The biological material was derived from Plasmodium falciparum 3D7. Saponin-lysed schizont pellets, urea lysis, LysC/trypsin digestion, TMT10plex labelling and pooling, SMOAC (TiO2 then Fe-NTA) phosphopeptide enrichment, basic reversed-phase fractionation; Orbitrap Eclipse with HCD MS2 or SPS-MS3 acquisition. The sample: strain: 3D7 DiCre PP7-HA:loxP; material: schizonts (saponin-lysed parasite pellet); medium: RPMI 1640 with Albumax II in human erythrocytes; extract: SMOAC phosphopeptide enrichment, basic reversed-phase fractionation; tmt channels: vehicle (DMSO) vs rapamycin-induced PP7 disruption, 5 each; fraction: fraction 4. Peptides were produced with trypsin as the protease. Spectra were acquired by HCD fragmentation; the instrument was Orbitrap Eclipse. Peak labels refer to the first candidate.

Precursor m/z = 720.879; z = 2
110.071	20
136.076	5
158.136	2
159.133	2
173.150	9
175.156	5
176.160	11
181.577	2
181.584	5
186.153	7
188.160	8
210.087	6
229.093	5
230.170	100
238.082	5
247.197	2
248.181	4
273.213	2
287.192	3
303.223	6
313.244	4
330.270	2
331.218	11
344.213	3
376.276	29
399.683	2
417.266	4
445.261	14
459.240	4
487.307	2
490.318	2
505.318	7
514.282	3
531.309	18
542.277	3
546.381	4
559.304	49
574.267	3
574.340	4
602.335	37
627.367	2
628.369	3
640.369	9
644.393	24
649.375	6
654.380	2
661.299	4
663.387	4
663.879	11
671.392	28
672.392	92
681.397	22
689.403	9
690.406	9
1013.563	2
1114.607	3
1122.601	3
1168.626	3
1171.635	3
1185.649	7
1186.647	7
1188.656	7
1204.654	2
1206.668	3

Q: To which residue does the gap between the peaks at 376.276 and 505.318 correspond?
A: The gap equals 129.042 and corresponds to glutamate (E), which has a residue mass of 129.043.

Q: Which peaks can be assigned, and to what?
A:
376.28 → y1
505.32 → y2
331.22 → b1
445.26 → b2
559.30 → b3
672.39 → b4
487.31 → y2-H2O
574.34 → y3-H3PO4
671.39 → y4-H3PO4
542.28 → b3-NH3
654.38 → b4-H2O
303.22 → a1
417.27 → a2
531.31 → a3
644.39 → a4
230.17 → cleaved tag

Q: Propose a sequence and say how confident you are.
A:
#1 (+229.16)-TNNIPS(+79.97)EK(+229.16) [99%]

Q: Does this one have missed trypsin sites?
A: No missed cleavages.

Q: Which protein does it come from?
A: Vacuolar protein sorting-associated protein 9, putative (PF3D7_0815800, Q8IAZ5), residues 656 to 663.

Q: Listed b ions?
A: b1, b2, b3 and b4.